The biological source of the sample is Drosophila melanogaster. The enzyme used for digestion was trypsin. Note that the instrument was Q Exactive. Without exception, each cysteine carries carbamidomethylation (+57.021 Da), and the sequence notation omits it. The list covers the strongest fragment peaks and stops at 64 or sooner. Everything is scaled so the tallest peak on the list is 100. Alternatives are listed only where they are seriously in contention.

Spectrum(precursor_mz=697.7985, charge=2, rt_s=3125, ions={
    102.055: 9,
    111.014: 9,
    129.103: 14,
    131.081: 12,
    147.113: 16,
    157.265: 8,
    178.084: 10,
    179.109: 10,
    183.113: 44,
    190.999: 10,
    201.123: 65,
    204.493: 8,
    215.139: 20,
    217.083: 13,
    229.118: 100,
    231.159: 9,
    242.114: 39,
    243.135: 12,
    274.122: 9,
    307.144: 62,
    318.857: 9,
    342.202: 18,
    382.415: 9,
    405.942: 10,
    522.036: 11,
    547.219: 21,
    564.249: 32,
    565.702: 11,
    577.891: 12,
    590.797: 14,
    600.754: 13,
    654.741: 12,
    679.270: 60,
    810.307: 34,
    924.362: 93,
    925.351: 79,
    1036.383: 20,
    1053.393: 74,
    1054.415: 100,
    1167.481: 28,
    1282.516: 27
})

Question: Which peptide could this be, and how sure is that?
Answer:
- IDIENMDQECK (confident, 99%)

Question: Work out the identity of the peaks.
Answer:
E immonium: 102.055
y1-H2O: 129.103
y1: 147.113
a2: 201.123
internal IE-CO: 215.139
b2: 229.118
internal IE: 243.135
y2: 307.144
b3: 342.202
y4-NH3: 547.219
y4: 564.249
y5: 679.270
y6: 810.307
y7: 924.362
y8-NH3: 1036.383
y8: 1053.393

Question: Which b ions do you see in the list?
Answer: b2 and b3.

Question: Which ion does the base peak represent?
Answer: The signal at m/z 229.118 is annotated b2: the first 2 residues (ID), charge 1+.